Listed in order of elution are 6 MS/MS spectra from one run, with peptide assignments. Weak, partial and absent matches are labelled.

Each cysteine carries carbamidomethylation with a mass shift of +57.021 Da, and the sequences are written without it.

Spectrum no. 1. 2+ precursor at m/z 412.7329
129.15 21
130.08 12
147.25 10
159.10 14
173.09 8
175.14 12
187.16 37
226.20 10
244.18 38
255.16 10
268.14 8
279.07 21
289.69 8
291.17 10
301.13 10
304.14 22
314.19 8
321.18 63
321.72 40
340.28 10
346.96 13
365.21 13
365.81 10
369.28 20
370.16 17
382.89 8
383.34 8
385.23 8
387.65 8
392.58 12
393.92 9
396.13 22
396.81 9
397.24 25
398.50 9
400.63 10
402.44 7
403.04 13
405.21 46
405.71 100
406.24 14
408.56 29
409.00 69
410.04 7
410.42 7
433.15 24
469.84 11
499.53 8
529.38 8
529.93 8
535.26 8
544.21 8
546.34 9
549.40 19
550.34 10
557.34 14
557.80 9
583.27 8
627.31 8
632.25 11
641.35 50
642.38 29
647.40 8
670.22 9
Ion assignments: no ion series assigned
Interpretation: none found

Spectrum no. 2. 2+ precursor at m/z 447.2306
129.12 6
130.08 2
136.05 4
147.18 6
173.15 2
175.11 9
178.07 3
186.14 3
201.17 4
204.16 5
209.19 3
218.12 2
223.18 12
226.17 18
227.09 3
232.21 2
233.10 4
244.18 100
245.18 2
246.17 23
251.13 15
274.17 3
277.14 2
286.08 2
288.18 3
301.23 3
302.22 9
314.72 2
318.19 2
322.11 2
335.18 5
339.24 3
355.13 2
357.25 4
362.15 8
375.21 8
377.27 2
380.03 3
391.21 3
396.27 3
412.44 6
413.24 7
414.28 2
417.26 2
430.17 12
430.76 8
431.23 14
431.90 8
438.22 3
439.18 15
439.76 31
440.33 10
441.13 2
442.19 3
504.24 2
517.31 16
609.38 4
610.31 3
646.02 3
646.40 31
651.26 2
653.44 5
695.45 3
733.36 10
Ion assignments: no ion series assigned
Interpretation: none found

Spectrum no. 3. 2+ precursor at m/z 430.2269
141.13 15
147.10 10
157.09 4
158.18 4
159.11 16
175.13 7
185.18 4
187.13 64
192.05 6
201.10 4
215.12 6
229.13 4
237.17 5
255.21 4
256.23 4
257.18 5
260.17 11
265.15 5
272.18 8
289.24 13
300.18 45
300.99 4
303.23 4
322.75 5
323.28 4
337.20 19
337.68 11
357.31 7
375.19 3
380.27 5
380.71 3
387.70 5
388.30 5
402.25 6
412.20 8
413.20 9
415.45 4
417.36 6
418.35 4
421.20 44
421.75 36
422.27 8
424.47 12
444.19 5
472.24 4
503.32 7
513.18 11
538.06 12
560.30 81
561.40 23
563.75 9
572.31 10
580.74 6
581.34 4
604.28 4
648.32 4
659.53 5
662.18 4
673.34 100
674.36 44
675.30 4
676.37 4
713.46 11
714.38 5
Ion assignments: 673.34 = y6, 560.30 = y5, 187.13 = b2, 300.18 = b3, 674.36 = y6 isotope, 421.20 = parent-H2O^2, 561.40 = y5 isotope, 337.20 = y6^2, 159.11 = a2, 260.17 = y2, 713.46 = b7, 147.10 = y1, 572.31 = a6, 272.18 = a3, 503.32 = y4, 444.19 = a5, 388.30 = y3, 714.38 = b7 isotope, 472.24 = b5
Interpretation: GELGDQIK (prob. 85%) or anything else (prob. 15%)
Precursor error: -6.3 ppm | Intensity explained: 63% | Protein: TolA protein (AB1Y20_022937, A0AB34JES2)

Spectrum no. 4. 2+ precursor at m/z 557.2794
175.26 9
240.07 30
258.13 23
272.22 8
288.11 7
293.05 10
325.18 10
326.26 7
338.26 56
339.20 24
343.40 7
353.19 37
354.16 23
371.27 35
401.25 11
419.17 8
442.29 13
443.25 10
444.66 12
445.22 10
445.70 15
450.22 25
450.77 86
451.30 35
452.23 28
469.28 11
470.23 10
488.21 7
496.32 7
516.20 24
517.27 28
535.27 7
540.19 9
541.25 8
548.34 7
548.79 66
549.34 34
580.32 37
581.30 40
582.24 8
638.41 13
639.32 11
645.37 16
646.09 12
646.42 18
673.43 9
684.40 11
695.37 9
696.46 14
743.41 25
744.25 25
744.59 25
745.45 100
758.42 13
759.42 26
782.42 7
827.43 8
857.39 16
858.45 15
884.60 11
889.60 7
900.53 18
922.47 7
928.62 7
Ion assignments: 338.26 = y2, 353.19 = b3-H2O, 580.32 = y4, 451.30 = y3, 371.27 = b3, 240.07 = b2-H2O, 517.27 = b4-NH3, 759.42 = b6-NH3, 743.41 = y5, 516.20 = b4-H2O, 258.13 = b2, 645.37 = b5-H2O, 758.42 = b6-H2O, 175.26 = y1, 922.47 = b7-NH3, 548.34 = parent-H2O^2
Interpretation: EQIYEIYR (prob. 98%)
Precursor error: -5.4 ppm | Intensity explained: 32% | Protein: RNA helicase (AB1Y20_001007, A0AB34K721)

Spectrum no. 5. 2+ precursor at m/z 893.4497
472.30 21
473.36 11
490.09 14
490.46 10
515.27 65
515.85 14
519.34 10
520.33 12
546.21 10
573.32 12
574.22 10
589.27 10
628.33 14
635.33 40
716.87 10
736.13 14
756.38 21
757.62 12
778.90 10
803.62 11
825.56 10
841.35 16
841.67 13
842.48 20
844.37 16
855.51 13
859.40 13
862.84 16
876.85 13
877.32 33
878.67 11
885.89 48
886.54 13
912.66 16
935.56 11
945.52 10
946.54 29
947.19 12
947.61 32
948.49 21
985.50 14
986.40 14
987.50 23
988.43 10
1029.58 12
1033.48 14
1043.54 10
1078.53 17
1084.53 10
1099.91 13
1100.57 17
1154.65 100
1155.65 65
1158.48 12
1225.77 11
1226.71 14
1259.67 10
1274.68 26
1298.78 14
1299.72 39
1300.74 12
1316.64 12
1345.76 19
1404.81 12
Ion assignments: no ion series assigned
Interpretation: no peptide assigned

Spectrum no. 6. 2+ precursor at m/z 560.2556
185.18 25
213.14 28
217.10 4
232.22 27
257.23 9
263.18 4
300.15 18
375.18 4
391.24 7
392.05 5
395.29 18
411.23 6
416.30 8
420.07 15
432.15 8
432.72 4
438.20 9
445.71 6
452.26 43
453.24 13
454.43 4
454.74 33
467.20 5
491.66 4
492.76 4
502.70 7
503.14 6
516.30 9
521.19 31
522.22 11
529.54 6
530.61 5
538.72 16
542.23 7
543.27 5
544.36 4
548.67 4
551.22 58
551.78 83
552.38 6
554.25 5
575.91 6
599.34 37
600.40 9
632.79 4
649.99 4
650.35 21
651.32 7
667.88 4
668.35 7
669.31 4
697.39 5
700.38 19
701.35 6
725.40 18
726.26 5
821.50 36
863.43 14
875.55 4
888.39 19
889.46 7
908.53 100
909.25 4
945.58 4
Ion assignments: no ion series assigned
Interpretation: no reliable match

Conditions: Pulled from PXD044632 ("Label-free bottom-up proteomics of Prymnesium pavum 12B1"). Material from Prymnesium parvum was analysed. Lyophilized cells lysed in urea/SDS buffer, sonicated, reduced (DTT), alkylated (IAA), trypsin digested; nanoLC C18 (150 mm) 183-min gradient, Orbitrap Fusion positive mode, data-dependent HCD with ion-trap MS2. Sample details: strain: 12B1; material: lyophilized cell pellet; extract: tryptic peptides (urea/SDS lysate). Protease: trypsin. The spectra come from Orbitrap Fusion, and fragmentation was by CID. Low-resolution MS/MS; allow 0.5 m/z on fragment masses.